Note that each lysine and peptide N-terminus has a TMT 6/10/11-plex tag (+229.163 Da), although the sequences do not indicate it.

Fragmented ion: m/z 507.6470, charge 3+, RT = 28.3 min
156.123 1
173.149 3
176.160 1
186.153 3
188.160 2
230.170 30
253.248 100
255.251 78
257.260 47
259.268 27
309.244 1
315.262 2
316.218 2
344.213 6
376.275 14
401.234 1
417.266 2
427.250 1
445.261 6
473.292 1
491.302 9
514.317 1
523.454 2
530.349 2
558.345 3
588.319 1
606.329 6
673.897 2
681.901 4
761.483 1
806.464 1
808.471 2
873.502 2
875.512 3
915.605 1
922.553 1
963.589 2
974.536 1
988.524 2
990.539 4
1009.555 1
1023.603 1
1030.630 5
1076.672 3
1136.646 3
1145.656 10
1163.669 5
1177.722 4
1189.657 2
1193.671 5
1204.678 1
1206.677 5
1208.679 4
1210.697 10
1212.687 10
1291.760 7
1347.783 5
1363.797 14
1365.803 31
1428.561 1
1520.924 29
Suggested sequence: NTIKDDK
Assignment confidence: 0.90
Lower-ranked matches: none found
Molecular formula: C58[13C]12H120N13[15N]3O20
Monoisotopic mass: 1519.9178 Da
Mass error: +0.9 ppm
Share of listed intensity explained: 25%
Bonds covered: 6 of 6
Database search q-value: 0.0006
Annotation: y1 +K (376.275); y2 +D (491.302); y3 +D (606.329); y4 +K (963.589); y5 +I (1076.672); y6 +T (1177.722); b1 +N (344.213); b2 +T (445.261); b3 +I (558.345); b4 +K (915.605); b5 +D (1030.630); b6 +D (1145.656); y2-H2O (473.292); y3-H2O (588.319); b2-H2O (427.250); a1 (316.218); a2 (417.266); a3 (530.349); parent (1520.924); tag ion (230.170)

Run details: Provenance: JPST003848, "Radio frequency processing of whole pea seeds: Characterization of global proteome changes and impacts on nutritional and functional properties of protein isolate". Sample from Lathyrus oleraceus subsp. oleraceus. The sample: material: seed protein isolate. Protease for the digest: trypsin. What were the spectra measured on? Q Exactive.